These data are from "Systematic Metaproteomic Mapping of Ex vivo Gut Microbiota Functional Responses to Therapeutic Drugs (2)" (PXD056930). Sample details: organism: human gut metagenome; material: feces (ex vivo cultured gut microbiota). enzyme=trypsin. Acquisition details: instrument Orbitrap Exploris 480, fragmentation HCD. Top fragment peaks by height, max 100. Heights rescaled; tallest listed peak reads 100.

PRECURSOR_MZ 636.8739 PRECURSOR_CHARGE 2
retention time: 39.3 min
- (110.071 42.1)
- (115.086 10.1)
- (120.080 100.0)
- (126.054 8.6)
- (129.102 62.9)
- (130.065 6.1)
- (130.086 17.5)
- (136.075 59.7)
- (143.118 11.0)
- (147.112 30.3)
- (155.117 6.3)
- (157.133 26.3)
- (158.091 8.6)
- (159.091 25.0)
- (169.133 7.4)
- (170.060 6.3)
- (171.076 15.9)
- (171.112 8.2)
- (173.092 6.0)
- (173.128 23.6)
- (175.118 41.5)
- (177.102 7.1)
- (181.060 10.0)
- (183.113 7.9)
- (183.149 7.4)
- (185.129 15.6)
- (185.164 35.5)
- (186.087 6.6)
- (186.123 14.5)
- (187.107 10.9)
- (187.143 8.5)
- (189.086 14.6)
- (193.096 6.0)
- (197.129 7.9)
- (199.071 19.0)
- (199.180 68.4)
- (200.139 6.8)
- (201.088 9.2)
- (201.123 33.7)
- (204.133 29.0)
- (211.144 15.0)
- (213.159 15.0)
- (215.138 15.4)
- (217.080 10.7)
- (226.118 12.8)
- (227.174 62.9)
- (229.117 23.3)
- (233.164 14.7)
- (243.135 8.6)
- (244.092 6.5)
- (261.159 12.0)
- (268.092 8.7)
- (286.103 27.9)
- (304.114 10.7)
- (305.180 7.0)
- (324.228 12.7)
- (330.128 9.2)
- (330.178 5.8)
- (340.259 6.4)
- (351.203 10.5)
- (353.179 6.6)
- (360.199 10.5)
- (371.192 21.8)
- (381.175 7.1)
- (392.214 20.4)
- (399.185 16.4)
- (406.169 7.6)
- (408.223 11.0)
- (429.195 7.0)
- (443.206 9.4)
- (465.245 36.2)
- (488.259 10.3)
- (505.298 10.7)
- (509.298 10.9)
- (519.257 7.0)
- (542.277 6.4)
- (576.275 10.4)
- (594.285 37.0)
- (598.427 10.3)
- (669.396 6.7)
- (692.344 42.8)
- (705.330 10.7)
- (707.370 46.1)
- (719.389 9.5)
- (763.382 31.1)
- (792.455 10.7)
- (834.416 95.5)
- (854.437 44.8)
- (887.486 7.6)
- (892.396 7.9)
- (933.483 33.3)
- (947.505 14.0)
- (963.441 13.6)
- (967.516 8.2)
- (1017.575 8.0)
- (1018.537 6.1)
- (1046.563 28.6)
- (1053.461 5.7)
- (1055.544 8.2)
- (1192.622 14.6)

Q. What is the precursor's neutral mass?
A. Multiplying (m/z − 1.00728) by 2 gives a neutral mass of 1271.733 Da.

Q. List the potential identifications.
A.
1. ILIVDDVISTGK: 99%

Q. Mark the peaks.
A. {"834.416": "y(8)+", "199.180": "a(2)+", "129.102": "y(1)-H2O+", "227.174": "b(2)+", "933.483": "y(9)+", "147.112": "y(1)+", "204.133": "y(2)+", "1046.563": "y(10)+", "392.214": "y(4)+", "130.086": "y(1)-NH3+", "186.123": "y(2)-H2O+", "187.107": "y(2)-NH3+", "505.298": "y(5)+", "360.199": "y(7)++", "719.389": "y(7)+", "330.128": "internal VDD", "305.180": "y(3)+", "429.195": "internal VDDV", "340.259": "b(3)+"}
Looks chimeric with: VEESLGYNAIAAGFQGQR (3+), giving y(1)+ 175.118, b(2)+ 229.117, y(6)+ 692.344, y(7)+ 763.382, b(8)+ 892.396, y(9)+ 947.505, b(9)+ 963.441, y(10)+ 1018.537